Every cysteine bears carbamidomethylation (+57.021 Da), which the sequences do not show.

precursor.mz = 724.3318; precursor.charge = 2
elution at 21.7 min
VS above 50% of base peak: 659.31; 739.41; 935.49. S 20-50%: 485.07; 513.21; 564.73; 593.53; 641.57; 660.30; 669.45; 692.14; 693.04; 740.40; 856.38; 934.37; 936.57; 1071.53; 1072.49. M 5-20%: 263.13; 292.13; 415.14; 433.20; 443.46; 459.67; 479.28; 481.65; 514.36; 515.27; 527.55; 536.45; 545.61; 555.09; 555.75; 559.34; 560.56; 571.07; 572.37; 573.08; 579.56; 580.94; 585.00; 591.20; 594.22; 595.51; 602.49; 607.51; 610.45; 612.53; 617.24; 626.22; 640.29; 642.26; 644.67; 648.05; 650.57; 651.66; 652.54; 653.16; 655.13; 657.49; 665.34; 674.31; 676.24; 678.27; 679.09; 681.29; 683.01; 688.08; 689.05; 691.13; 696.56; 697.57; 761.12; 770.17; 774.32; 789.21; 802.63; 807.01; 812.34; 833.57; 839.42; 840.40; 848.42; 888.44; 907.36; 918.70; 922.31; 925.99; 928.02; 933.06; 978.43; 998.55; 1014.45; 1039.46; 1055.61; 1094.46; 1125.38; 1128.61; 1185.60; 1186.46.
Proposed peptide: TCNHPVPQHGGPF
Posterior probability: 0.99
Elemental formula: C63H90N20O18S
Calculated monoisotopic mass: 1446.6463 Da
Mass error: +1.9 ppm
Matched intensity: 28%
Bond coverage: 8 of 12
Fragment annotation: y2 = 263.13; y6 = 642.26; y7 = 739.41; y9 = 935.49; y11 = 1186.46; b4 = 513.21; b8 = 934.37; b9 = 1071.53; b10 = 1128.61; b11 = 1185.60; b11++ or y11++ = 593.53; y7 M+1 = 740.40; y9 M+1 = 936.57

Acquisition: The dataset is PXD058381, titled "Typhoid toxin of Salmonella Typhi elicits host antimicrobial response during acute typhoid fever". The sample under study is from Homo sapiens. Sample conditions: material: blood plasma, immunodepleted of 14 abundant proteins. Proteins were proteolysed with trypsin. The peptide ions were fragmented by CID; the mass spectrometer was LTQ Orbitrap Elite. Fragment masses are of low resolution, good to about 0.5 m/z.